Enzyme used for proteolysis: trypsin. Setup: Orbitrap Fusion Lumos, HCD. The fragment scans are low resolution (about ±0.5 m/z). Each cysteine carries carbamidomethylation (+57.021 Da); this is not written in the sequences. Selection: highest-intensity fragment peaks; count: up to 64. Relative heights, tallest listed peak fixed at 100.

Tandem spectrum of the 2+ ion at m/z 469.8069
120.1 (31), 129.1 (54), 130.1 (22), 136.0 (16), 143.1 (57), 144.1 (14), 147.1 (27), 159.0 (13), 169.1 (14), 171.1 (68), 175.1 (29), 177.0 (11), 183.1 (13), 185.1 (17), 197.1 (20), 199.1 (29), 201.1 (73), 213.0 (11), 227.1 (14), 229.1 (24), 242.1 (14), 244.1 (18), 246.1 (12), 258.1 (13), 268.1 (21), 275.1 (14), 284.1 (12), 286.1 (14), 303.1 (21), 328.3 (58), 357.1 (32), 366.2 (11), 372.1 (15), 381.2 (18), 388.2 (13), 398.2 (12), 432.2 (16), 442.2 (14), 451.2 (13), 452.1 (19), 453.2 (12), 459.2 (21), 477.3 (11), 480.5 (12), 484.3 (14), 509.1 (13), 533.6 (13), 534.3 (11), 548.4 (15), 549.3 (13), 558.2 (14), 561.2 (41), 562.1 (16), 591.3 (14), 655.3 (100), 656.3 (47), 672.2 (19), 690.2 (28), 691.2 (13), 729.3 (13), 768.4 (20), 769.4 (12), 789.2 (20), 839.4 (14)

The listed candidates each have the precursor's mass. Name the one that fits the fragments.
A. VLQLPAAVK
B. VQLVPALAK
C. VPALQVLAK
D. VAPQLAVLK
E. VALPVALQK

Candidate E. Compare the matched b and y ions: 5 for A, 2 for B, 8 for C, 6 for D and 13 for E.

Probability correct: 99%
Peak labels: 147.1 y1; 275.1 y2; 388.2 y3; 459.2 y4; 558.2 y5; 655.3 y6; 328.3 y6(2+); 768.4 y7; 839.4 y8; 171.1 b2; 284.1 b3; 381.2 b4; 129.1 y1-H2O; 258.1 y2-NH3; 442.2 y4-NH3; 143.1 a2; 656.3 y6 13C; 769.4 y7 13C